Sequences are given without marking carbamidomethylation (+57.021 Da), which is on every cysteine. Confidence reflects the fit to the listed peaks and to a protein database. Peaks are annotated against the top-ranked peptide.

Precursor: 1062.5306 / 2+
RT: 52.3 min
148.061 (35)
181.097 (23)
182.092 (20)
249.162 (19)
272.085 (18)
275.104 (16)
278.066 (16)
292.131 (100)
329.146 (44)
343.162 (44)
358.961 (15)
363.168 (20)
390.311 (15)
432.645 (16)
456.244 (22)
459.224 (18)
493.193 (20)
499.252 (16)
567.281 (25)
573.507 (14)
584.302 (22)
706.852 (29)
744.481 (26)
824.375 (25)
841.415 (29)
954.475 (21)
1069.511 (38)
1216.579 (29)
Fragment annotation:
y1 +E 148.061
b3 +LDN 343.162
b4 +L 456.244
b5 +Q 584.302
b7 +QE 841.415
b8 +I 954.475
b9 +D 1069.511
b10 +F 1216.579
y3-H2O 329.146
y4-NH3 493.193
b5-NH3 567.281
b7-NH3 824.375
internal-YQ 292.131
internal-YQA 363.168
internal-LQQE 499.252
Assignment: LDNLQQEIDFLTALYQAE
Chance of being right: 90%
Also possible: n/a
Mods: none
Matched intensity: 67%
Bond coverage: 8 of 17
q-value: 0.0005
Protein match: Keratin, type II cytoskeletal 1 (KRT1, P04264)
Residues: 305-322
Cleavage: one end was not made by the enzyme
Residues the ladder does not order: L1-N3, Q6-E7, L11-A17

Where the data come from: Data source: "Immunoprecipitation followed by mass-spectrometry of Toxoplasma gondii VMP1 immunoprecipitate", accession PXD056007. Species: Toxoplasma gondii RH. Digestion enzyme: trypsin. MS2 spectra: HCD, acquired on Q Exactive HF.